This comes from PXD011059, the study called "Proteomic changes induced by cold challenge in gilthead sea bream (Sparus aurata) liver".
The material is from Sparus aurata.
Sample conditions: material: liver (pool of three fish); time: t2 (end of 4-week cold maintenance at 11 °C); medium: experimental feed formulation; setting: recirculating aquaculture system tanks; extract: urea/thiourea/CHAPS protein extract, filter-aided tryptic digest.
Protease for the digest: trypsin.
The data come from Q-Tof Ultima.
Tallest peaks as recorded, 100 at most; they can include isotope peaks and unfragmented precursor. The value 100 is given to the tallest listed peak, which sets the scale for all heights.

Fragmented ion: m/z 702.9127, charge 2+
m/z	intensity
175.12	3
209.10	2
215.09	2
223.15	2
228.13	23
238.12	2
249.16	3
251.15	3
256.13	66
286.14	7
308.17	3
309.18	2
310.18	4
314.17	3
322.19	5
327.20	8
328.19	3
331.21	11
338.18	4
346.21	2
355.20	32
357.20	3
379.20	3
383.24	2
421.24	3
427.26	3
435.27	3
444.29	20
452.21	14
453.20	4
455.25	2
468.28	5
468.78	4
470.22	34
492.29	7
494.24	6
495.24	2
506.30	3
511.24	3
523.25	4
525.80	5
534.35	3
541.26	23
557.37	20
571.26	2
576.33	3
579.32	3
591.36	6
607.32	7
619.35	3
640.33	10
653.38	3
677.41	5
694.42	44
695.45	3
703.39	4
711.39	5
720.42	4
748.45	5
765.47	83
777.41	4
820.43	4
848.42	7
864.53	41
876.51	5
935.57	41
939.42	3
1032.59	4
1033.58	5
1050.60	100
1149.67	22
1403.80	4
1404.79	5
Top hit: [Dimethyl]-NLVDAVAHILGVR, probability 0.90
Mods: dimethylation on the N-terminus | Monoisotopic mass: 1403.8249 Da | Intensity explained: 57% | Protein's organism: Sparus aurata
Assigned peaks:
| m/z | ion |
|---|---|
| 175.12 | y1 |
| 223.15 | int(HI-CO) |
| 251.15 | int(HI) |
| 286.14 | int(VDA) |
| 308.17 | int(VAH) |
| 322.19 | int(AHI) |
| 328.19 | int(LVD) |
| 331.21 | y3 |
| 383.24 | y7²⁺ |
| 427.26 | y4-NH3 |
| 435.27 | int(AHIL) |
| 444.29 | y4 |
| 468.28 | y9²⁺ |
| 468.78 | y9²⁺ 13C |
| 525.80 | y10²⁺ |
| 557.37 | y5 |
| 677.41 | y6-NH3 |
| 694.42 | y6 |
| 711.39 | b7 |
| 748.45 | y7-NH3 |
| 765.47 | y7 |
| 864.53 | y8 |
| 935.57 | y9 |
| 1032.59 | y10-H2O |
| 1033.58 | y10-NH3 |
| 1050.60 | y10 |
| 1149.67 | y11 |